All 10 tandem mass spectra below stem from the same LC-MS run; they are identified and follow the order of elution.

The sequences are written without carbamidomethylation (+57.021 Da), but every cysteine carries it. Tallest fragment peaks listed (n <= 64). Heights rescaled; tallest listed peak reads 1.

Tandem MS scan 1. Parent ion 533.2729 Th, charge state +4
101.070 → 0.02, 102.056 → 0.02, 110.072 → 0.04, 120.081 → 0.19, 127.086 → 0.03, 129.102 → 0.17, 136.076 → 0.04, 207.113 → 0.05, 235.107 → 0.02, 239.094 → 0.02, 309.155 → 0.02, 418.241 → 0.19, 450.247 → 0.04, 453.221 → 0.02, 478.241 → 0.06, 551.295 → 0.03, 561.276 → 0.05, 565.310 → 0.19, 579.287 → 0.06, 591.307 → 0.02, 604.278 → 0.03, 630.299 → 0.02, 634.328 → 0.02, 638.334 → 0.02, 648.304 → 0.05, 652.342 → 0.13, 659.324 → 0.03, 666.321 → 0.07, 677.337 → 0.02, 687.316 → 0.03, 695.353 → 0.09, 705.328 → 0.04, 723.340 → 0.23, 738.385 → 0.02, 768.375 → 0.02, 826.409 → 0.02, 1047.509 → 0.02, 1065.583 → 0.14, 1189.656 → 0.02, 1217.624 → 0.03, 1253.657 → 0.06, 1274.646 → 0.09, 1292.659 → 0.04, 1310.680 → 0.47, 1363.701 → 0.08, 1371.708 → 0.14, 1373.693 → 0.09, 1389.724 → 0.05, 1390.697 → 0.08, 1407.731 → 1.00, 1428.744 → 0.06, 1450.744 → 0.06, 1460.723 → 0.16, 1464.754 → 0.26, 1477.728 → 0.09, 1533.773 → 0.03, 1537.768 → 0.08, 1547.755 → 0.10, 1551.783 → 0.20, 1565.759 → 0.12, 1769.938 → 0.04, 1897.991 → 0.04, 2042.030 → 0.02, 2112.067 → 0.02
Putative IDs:
#1 SRSFTSGPGARISSSSFSRVG, very strong
Formula: C89H144N30O31
Share of listed intensity explained: 74%
Peak identities: 120.081 imm(F), 207.113 int(SF-CO), 235.107 int(SF), 418.241 y4, 450.247 a4, 478.241 b4, 551.295 a5, 561.276 b5-H2O, 565.310 y5, 579.287 b5, 634.328 y6-H2O, 648.304 b6-H2O, 652.342 y6, 666.321 b6, 705.328 b7-H2O, 723.340 b7, 826.409 y8, 1217.624 b12, 1253.657 y12, 1292.659 y13-H2O, 1310.680 y13, 1373.693 b14-H2O, 1389.724 y14-H2O, 1390.697 y14-NH3, 1407.731 y14, 1460.723 b15-H2O, 1464.754 y15, 1533.773 y16-H2O, 1537.768 a16, 1547.755 b16-H2O, 1551.783 y16, 1565.759 b16

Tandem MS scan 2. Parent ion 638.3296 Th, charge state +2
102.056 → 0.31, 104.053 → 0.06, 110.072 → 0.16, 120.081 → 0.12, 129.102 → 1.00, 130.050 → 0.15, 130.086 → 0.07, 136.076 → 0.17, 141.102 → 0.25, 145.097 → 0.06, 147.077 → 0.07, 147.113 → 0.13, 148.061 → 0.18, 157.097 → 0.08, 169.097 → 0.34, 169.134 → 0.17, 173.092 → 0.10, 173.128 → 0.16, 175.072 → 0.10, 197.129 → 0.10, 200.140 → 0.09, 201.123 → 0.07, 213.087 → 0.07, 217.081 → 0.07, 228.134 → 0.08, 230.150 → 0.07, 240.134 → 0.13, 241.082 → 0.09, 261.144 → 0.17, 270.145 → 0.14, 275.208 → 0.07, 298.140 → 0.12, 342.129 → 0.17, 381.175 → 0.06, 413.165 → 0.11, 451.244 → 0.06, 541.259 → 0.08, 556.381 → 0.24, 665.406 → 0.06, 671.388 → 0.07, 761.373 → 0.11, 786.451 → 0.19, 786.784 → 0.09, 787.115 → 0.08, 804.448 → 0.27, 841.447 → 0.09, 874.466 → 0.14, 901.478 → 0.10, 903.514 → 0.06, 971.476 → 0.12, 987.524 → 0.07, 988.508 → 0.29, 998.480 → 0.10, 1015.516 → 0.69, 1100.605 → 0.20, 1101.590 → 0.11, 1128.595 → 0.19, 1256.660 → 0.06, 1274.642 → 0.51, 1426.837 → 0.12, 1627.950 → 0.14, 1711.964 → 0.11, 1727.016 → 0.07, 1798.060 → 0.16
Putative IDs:
#1 SSLNLRETNLE, very strong
Formula: C52H90N16O21
Share of listed intensity explained: 34%
Peak identities: 102.056 imm(E), 130.050 y1-H2O, 147.077 a2, 148.061 y1, 175.072 b2, 261.144 y2, 270.145 b3-H2O, 451.244 b8(2+), 671.388 b6, 761.373 y6, 874.466 y7, 901.478 b8, 971.476 y8-NH3, 987.524 a9, 988.508 y8, 998.480 b9-NH3, 1015.516 b9, 1100.605 a10, 1101.590 y9, 1128.595 b10

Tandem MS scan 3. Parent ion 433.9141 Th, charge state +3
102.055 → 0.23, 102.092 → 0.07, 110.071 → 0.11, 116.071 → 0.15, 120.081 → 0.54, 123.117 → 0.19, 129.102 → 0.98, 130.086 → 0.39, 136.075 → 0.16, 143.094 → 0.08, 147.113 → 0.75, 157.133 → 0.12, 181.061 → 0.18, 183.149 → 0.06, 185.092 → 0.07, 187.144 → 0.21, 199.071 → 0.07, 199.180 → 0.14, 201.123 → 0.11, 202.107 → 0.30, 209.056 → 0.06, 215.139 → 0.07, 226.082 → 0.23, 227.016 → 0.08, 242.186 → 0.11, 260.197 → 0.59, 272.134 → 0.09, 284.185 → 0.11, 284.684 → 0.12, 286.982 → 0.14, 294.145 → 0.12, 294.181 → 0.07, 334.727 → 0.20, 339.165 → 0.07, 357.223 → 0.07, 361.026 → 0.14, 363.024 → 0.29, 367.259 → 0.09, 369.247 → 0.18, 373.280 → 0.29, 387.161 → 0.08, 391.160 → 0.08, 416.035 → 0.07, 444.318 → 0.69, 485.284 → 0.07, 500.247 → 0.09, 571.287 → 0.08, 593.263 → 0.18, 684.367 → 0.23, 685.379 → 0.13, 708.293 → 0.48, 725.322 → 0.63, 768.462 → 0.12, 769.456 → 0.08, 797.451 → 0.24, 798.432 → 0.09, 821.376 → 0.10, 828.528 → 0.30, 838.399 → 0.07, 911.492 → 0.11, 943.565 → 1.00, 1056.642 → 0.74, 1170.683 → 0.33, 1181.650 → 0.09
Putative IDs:
#1 ENLDRDIALLK, very strong
Formula: C56H98N16O19
Share of listed intensity explained: 56%
Peak identities: 102.055 a1, 129.102 y1-H2O, 130.086 y1-NH3, 147.113 y1, 187.144 y3(2+), 226.082 b2-H2O, 242.186 y2-H2O, 260.197 y2, 272.134 int(DR), 339.165 b3-H2O, 373.280 y3, 387.161 int(DRD), 444.318 y4, 500.247 int(LDRD), 725.322 b6-H2O, 828.528 y7, 838.399 b7-H2O, 943.565 y8, 1056.642 y9, 1170.683 y10

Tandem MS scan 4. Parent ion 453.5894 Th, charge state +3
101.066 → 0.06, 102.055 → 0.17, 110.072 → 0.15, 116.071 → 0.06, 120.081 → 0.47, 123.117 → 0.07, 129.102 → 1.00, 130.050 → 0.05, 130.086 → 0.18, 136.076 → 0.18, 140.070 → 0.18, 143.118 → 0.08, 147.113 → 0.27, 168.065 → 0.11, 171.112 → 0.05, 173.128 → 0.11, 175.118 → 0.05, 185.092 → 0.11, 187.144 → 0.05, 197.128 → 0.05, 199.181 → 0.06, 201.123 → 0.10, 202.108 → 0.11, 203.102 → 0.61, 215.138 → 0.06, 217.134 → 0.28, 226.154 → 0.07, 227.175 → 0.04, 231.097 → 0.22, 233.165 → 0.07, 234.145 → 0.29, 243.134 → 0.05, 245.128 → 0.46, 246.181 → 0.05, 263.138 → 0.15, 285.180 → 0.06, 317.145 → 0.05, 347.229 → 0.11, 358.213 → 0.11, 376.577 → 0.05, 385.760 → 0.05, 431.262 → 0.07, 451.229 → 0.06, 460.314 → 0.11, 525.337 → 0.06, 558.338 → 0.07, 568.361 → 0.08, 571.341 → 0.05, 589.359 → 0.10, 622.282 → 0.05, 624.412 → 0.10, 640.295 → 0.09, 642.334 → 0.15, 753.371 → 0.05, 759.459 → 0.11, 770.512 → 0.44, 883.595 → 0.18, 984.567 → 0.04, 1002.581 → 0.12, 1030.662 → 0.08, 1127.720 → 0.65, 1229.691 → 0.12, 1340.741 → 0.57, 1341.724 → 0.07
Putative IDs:
#1 QDLDKGLELISK, very strong
Formula: C59H103N15O21
Share of listed intensity explained: 28%
Peak identities: 102.055 imm(E), 129.102 y1-H2O, 130.086 y1-NH3, 147.113 y1, 234.145 y2, 347.229 y3, 460.314 y4, 558.338 y10(2+), 571.341 y5-H2O, 589.359 y5, 640.295 b6-NH3, 753.371 b7-NH3, 759.459 y7, 984.567 y9-H2O, 1002.581 y9

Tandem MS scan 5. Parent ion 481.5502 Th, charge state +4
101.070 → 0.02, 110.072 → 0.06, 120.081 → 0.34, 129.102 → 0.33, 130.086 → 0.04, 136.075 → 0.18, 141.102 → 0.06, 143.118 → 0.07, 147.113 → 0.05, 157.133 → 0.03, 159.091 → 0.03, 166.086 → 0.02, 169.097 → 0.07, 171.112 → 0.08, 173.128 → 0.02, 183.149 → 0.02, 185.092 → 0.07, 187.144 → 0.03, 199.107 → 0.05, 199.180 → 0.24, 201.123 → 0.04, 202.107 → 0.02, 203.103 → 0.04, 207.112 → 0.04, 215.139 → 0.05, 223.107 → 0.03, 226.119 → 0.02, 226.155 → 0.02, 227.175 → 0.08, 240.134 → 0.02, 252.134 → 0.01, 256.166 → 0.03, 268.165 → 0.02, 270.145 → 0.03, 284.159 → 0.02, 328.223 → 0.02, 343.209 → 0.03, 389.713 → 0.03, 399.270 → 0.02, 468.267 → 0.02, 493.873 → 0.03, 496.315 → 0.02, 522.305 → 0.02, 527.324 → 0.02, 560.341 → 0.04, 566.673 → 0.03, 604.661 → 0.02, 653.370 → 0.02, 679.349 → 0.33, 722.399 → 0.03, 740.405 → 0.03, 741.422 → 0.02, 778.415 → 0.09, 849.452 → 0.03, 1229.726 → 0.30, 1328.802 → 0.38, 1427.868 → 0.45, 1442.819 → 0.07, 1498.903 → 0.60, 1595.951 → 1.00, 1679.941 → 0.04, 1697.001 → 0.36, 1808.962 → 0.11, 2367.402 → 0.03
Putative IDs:
#1 LITPAVVSERLKIRGSLA, strong
Formula: C86H155N25O24
Share of listed intensity explained: 62%
Peak identities: 141.102 int(PA-CO), 143.118 int(AV-CO), 169.097 int(PA), 171.112 int(AV), 173.128 int(SL-CO), 187.144 int(IT-CO), 199.107 int(TP), 199.180 a2, 201.123 int(SL), 215.139 int(IT), 227.175 b2, 252.134 int(TPA-H2O), 268.165 int(PAV), 270.145 int(TPA), 328.223 b3, 496.315 b5, 1229.726 y11, 1328.802 y12, 1427.868 y13, 1498.903 y14, 1595.951 y15, 1697.001 y16

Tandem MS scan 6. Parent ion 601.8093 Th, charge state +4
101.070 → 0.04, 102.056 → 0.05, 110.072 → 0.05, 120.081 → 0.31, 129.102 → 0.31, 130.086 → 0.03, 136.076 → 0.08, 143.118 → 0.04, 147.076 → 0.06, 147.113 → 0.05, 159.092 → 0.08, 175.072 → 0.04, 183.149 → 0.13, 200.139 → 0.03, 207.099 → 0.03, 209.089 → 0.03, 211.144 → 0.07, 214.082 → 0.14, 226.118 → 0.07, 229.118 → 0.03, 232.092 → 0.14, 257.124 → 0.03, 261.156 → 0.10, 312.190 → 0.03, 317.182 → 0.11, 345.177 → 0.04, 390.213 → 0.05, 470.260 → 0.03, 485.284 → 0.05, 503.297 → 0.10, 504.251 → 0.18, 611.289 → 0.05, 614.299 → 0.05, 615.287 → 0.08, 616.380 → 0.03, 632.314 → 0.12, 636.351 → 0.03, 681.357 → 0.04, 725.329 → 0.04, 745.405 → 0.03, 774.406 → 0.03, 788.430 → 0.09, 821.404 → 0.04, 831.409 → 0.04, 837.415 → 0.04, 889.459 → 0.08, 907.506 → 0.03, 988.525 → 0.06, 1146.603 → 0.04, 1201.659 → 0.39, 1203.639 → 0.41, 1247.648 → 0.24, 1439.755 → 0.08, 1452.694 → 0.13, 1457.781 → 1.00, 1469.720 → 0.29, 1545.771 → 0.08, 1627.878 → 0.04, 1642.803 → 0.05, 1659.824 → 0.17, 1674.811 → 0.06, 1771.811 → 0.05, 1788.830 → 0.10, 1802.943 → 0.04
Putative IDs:
#1 NKFLIDGFPRNQDNLQGWNK, very strong
Formula: C108H162N32O31
Share of listed intensity explained: 42%
Peak identities: 101.070 imm(Q), 120.081 imm(F), 129.102 y1-H2O, 130.086 y1-NH3, 147.113 y1, 159.092 imm(W), 226.118 b2-NH3, 261.156 y2, 390.213 b3, 485.284 b4-H2O, 503.297 b4, 504.251 y4, 611.289 int(PRNQD), 615.287 y5-NH3, 616.380 b5, 632.314 y5, 725.329 int(PRNQDN), 745.405 y6, 788.430 b7, 821.404 b14-H2O(2+), 837.415 y14(2+), 1452.694 y12-NH3, 1469.720 y12, 1545.771 b13, 1642.803 b14-NH3, 1659.824 b14, 1771.811 y15-NH3, 1788.830 y15

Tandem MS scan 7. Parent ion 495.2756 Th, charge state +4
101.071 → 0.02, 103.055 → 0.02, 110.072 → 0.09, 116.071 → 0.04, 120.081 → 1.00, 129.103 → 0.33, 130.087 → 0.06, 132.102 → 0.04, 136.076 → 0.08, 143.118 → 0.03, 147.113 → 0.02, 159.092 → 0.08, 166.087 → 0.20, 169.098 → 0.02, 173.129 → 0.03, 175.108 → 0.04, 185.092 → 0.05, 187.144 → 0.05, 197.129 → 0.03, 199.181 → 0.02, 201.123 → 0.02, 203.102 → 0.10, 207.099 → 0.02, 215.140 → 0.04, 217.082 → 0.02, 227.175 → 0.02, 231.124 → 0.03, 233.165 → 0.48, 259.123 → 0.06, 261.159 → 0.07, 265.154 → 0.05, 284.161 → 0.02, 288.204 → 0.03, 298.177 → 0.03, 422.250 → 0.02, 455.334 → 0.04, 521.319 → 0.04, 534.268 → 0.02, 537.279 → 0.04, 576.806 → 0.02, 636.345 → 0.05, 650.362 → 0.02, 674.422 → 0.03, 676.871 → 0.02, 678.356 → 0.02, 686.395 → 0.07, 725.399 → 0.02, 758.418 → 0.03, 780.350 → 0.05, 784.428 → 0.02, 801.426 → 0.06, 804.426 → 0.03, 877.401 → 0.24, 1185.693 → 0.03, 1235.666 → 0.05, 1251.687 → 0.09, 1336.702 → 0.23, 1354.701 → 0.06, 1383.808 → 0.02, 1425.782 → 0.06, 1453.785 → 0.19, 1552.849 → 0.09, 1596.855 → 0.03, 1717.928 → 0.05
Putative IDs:
#1 FITTVKTSWLDGKHVVF, strong
Formula: C95H144N22O24
Share of listed intensity explained: 52%
Peak identities: 110.072 imm(H), 120.081 imm(F), 159.092 imm(W), 166.087 y1, 173.129 int(TV-CO), 175.108 int(TT-CO), 185.092 int(TT-H2O), 187.144 int(IT-CO), 197.129 int(IT-H2O), 201.123 int(TV), 203.102 int(TT), 215.140 int(IT), 233.165 a2, 261.159 b2, 265.154 y2, 422.250 int(GKHV), 686.395 y6, 758.418 y13(2+), 801.426 y7, 1596.855 b14-H2O, 1717.928 y15

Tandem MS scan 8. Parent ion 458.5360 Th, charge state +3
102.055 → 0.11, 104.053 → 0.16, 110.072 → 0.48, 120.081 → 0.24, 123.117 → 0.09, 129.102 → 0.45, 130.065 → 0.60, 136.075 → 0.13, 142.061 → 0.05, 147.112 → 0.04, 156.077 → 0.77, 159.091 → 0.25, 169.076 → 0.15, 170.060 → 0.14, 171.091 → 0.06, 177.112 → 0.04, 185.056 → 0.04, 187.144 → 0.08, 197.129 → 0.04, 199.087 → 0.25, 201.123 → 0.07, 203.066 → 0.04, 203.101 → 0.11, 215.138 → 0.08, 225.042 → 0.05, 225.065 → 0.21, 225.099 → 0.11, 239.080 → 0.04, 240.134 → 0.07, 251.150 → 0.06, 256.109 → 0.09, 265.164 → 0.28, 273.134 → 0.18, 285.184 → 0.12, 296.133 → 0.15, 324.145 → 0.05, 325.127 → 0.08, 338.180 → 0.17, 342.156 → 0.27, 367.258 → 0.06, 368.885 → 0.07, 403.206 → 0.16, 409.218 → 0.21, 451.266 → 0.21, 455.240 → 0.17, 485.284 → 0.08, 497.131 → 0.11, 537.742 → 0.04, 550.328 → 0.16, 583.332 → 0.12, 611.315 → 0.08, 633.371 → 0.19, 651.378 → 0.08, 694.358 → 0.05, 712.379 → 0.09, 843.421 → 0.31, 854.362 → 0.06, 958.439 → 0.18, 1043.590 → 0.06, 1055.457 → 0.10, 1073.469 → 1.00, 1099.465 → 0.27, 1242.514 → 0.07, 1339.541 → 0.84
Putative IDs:
#1 NWDDMEKIWH, very strong
Formula: C62H84N16O18S
Share of listed intensity explained: 39%
Peak identities: 102.055 imm(E), 104.053 imm(M), 110.072 imm(H), 156.077 y1, 159.091 imm(W), 273.134 a2, 324.145 y2-H2O, 342.156 y2, 455.240 y3, 583.332 y4, 694.358 y5-H2O, 712.379 y5, 843.421 y6, 958.439 y7, 1055.457 y8-H2O, 1073.469 y8, 1242.514 y9-NH3

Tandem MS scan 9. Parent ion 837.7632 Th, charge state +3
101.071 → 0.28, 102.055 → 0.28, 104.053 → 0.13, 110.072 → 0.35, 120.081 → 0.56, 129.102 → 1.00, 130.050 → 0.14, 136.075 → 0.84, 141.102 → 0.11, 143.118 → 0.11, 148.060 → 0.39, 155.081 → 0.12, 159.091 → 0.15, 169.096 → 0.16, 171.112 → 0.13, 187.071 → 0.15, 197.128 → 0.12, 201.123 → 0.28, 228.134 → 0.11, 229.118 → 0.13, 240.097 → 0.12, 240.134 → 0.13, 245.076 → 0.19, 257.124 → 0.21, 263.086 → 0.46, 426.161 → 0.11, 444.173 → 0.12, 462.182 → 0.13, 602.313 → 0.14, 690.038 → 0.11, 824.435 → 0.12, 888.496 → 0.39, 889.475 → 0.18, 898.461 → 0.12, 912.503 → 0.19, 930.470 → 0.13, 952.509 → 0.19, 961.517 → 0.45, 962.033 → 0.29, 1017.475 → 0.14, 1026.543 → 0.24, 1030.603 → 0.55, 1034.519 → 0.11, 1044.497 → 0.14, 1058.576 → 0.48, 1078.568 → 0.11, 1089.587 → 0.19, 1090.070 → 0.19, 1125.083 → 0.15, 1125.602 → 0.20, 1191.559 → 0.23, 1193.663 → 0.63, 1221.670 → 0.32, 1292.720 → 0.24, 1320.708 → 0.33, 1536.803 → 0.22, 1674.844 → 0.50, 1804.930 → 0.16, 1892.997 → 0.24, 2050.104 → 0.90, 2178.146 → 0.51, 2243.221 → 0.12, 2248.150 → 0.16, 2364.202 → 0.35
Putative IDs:
#1 DIRKFLDGIYVSEKGTVQQADE, strong
Formula: C110H175N29O38
Share of listed intensity explained: 58%
Peak identities: 101.071 imm(Q), 102.055 imm(E), 120.081 imm(F), 130.050 y1-H2O, 136.075 imm(Y), 143.118 int(GI-CO), 148.060 y1, 171.112 int(GI), 187.071 int(AD), 201.123 a2, 228.134 int(VQ), 229.118 b2, 245.076 y2-H2O, 257.124 int(QQ), 263.086 y2, 444.173 y4-H2O, 462.182 y4, 824.435 b14-NH3(2+), 888.496 b7, 952.509 b17-H2O(2+), 961.517 b17(2+), 1089.587 b19(2+), 1125.083 b20(2+), 1191.559 y11, 1193.663 a10, 1221.670 b10, 1320.708 b11, 1536.803 b13, 1804.930 b16-H2O, 2050.104 b18, 2178.146 b19, 2364.202 b21

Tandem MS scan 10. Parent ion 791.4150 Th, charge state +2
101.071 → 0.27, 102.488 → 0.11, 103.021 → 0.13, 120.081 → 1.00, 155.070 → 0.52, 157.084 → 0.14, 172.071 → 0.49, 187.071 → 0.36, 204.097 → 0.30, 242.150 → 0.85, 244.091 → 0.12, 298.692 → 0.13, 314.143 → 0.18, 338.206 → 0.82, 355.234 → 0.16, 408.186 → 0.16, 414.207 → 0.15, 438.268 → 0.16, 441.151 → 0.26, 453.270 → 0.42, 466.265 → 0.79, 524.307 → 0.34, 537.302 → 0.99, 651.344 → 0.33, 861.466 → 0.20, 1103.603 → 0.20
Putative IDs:
#1 [Gln->pyro-Glu]-QLLQANPILEAFGNA, very strong
Formula: C72H112N18O22
Share of listed intensity explained: 83%
Peak identities: 101.071 imm(Q), 120.081 imm(F), 172.071 int(GN), 187.071 y2-NH3, 204.097 y2, 242.150 int(LQ), 244.091 y3-NH3, 314.143 int(QAN), 338.206 b3, 355.234 int(LLQ), 408.186 y4, 438.268 a4, 453.270 int(PILE), 466.265 b4, 524.307 int(PILEA), 537.302 b5, 651.344 b6, 1103.603 b10

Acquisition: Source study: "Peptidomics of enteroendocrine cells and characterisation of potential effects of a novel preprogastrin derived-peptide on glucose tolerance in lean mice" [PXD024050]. In terms of species, the sample is from Mus musculus. No protease was added before measurement. The instrument was Q Exactive.